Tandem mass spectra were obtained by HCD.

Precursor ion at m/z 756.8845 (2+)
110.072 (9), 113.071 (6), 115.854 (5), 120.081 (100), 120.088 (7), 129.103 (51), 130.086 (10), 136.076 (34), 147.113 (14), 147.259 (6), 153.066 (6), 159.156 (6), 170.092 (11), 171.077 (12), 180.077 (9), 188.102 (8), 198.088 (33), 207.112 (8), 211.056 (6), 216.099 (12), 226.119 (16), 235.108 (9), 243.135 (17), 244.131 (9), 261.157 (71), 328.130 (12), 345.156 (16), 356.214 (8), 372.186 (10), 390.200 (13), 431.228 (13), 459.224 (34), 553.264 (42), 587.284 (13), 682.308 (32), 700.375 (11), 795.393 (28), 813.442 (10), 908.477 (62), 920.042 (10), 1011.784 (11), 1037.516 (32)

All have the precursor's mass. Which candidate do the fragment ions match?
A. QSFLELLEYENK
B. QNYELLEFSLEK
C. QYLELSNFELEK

Candidate A: QSFLELLEYENK. In terms of matched b and y ions, the counts are 9 for A, 1 for B and 2 for C.

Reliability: 99%
Labelled peaks:
120.081  immonium F
129.103  y(1)-H2O
130.086  y(1)-NH3
136.076  immonium Y
147.113  y(1)
188.102  a(2)
198.088  b(2)-H2O
207.112  internal SF-CO
216.099  b(2)
235.108  internal SF
243.135  internal LE
244.131  y(2)-NH3
261.157  y(2)
345.156  b(3)-H2O
372.186  y(3)-H2O
390.200  y(3)
459.224  b(4)-NH3
553.264  y(4)
587.284  b(5)-H2O
682.308  y(5)
700.375  b(6)-H2O
795.393  y(6)
908.477  y(7)
1037.516  y(8)